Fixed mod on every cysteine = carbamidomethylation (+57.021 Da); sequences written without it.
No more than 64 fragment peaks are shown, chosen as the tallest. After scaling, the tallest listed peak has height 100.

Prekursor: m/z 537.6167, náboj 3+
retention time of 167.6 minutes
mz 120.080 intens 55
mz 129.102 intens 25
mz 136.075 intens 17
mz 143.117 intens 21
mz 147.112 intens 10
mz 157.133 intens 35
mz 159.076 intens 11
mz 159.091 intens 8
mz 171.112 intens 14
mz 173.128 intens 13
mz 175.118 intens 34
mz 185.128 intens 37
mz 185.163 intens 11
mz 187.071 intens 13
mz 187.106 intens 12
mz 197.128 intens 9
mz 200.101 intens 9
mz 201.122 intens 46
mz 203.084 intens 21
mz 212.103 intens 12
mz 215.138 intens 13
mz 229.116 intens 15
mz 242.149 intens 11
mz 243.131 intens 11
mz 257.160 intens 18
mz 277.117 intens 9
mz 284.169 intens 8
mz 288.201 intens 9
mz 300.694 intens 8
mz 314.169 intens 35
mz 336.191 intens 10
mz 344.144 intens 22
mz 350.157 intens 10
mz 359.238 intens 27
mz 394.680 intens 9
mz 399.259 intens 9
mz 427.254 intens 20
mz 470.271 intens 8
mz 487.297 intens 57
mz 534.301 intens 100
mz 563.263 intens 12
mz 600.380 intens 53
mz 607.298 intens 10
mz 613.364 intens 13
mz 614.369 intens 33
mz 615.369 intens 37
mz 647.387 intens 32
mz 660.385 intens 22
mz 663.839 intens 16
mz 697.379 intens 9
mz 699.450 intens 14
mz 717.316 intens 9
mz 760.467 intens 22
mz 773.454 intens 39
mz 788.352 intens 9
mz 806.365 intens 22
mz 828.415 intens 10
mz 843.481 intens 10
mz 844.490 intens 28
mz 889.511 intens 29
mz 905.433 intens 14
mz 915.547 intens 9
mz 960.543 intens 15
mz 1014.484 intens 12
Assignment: GGGILAQWMLYHHK (60%); else GGGIIAQWMLYHHK (30%)
Measured neutral mass: 1609.828 Da
Interpreted peaks under the best match: 147.11 y1 | 284.17 y2 | 697.38 y5 | 828.42 y6 | 1014.48 y7 | 607.30 y9²⁺ | 663.84 y10²⁺ | 129.10 y1-H2O | 563.26 y8-NH3²⁺ | 136.08 Y immonium | 159.09 W immonium

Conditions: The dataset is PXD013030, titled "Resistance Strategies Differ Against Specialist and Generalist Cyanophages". Experimental condition: organism: Synechococcus; treatment: cyanophage infection. Cleavage enzyme: trypsin. Instrument used: Q Exactive. Fragmentation used: HCD.